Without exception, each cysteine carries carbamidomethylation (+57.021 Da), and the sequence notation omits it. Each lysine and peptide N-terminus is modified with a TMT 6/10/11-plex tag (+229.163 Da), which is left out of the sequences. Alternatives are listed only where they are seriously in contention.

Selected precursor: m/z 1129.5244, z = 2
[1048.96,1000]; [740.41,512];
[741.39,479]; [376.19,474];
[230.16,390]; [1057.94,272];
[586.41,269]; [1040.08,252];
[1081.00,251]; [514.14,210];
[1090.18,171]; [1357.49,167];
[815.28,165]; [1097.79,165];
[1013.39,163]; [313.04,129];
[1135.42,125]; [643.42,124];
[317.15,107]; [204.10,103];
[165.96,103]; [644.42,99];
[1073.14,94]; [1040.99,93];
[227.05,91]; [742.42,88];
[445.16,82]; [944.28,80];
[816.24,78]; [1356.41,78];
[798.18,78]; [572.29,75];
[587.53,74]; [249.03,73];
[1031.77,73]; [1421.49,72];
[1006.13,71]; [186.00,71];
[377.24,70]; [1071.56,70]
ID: SQS(ph)GEDESM(ox)NQPGPIK
ID confidence: 0.98
Alternative assignments: -
Chemical formula: C84[13C]8H151N22[15N]2O37PS
Theoretical neutral mass: 2257.0339 Da
Share of listed intensity explained: 36%
Source protein: Peroxisomal ATPase PEX1 (PEX1, O43933)
Position in protein: 1209-1224
Ions assigned: b1 at 317.15 | y1 at 376.19 | y1 M+1 at 377.24 | b2 at 445.16 | b3-H3PO4 at 514.14 | y3 at 586.41 | y3 M+1 at 587.53 | y4 at 643.42 | y5 at 740.41 | b5 at 798.18 | b6-H3PO4 at 815.28 | b6-H3PO4 M+1 at 816.24 | b7-H3PO4 at 944.28 | precursor-H3PO4(2+) at 1081.00

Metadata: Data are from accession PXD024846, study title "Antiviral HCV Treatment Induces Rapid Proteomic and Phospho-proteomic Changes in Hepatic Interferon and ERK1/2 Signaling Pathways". The sample was sourced from Homo sapiens. Recorded for this sample: material: liver biopsy; clinical group: chronic hepatitis C virus infection; treatment: before and after direct-acting antiviral therapy mixed in TMT plex. Data were collected on Orbitrap Fusion. Fragment m/z values are accurate only to about 0.5.